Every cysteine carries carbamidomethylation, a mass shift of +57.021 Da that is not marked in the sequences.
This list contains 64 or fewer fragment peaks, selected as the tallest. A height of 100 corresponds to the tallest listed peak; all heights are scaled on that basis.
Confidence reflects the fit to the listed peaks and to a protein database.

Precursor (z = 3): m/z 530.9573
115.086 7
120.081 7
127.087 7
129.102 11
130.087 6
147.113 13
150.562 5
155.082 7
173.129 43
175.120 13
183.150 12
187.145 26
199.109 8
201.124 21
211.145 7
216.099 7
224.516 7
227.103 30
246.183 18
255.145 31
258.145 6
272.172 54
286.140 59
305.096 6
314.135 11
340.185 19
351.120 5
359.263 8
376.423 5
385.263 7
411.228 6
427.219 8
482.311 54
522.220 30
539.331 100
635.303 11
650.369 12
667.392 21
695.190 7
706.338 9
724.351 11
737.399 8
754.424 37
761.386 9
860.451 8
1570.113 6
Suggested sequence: EPSPELALSQGPIPR
How sure: high
Modifications: none
Elemental formula: C70H115N19O23
Calculated monoisotopic mass: 1589.8413 Da
Mass error: +5.5 ppm
Bond coverage: 10 of 14
Protein match: EDE1 protein (SMACR_08160, A0A8S8ZCT8)
Observed mass: 1589.850 Da
Marked peaks: [(127.087, "int. GP-CO"), (155.082, "int. GP"), (173.129, "int. LS-CO"), (175.120, "y1"), (183.150, "int. PI-CO"), (199.109, "a2"), (201.124, "int. LS"), (211.145, "int. PI"), (216.099, "int. SQ"), (227.103, "b2"), (255.145, "y2-NH3"), (272.172, "y2"), (286.140, "a3"), (314.135, "b3"), (385.263, "y3"), (411.228, "int. PELA"), (427.219, "int. SPEL"), (482.311, "y4"), (522.220, "b5-H2O"), (539.331, "y5"), (635.303, "b6-H2O"), (650.369, "y6-NH3"), (667.392, "y6"), (706.338, "b7-H2O"), (724.351, "b7"), (737.399, "y7-NH3"), (754.424, "y7")]

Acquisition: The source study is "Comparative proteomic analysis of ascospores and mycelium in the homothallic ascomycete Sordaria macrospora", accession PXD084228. Sampled organism(s): Sordaria macrospora. Sample conditions: genotype: wild type; medium: SWG medium. The proteins underwent trypsin digestion. Precursors were fragmented using HCD; instrument: Q Exactive HF.